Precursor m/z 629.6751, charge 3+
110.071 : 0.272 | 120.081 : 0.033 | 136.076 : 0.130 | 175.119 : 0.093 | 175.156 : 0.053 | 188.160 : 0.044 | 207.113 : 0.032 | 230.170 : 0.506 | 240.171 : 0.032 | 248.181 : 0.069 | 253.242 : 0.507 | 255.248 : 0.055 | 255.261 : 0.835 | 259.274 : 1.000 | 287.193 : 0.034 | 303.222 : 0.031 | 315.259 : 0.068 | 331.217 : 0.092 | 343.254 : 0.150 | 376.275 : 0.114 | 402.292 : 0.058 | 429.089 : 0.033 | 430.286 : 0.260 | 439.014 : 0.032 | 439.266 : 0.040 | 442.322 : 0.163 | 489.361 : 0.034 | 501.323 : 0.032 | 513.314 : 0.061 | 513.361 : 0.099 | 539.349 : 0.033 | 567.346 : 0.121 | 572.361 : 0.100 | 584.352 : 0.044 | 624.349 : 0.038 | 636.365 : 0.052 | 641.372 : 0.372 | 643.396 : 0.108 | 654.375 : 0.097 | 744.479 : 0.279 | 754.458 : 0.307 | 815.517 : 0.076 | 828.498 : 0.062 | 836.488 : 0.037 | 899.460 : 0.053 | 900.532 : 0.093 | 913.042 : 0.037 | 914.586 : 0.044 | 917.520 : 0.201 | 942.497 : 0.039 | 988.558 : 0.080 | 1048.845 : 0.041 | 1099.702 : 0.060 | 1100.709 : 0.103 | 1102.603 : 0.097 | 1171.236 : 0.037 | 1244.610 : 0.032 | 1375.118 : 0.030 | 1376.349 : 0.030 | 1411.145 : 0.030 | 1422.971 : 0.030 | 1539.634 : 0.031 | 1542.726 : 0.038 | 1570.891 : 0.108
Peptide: [TMT6plex]-TVHSMNAYLGAGPIAR
Assignment confidence: 0.99
Chemical formula: C80[13C]4H136N23[15N]O23S
Theoretical neutral mass: 1886.0035 Da
Error: -0.0 ppm
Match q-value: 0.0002
Source protein: Acyclic terpene utilisation N-terminal domain-containing protein (MGAL_10B047402, A0A8B6HD83)
Position in protein: 177-192
Measured neutral mass: 1886.003 Da
Order taken from the database: G12-A15
Peaks accounted for: 175.119 [y1], 513.314 [y5], 584.352 [y6], 641.372 [y7], 754.458 [y8], 917.520 [y9], 988.558 [y10], 1102.603 [y11], 331.217 [b1], 430.286 [b2], 567.346 [b3], 654.375 [b4], 899.460 [b6], 439.266 [y4-NH3], 624.349 [y7-NH3], 636.365 [b4-H2O], 303.222 [a1], 402.292 [a2], 539.349 [a3], 110.071 [imm(H)], 136.076 [imm(Y)], 230.170 [tag ion]
Probably mixed in: [TMT6plex]-LVAPATVK[TMT6plex]/2 at m/z 628.92, with 376.275 [y1], 442.322 [b2], 513.361 [b3], 744.479 [y5], 815.517 [y6], 914.586 [y7]

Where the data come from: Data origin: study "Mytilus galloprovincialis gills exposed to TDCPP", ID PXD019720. The origin of the sample is Mytilus galloprovincialis. Conditions of this sample: run type: fraction series; material: gills; mixed conditions: control, solvent control (acetone) and TDCPP 10 µg/L at 7 and 28 days; extract: high pH reversed-phase peptide fraction; fraction: fraction 7. Protein cleavage by trypsin. Mass spectrometer: LTQ Orbitrap Elite.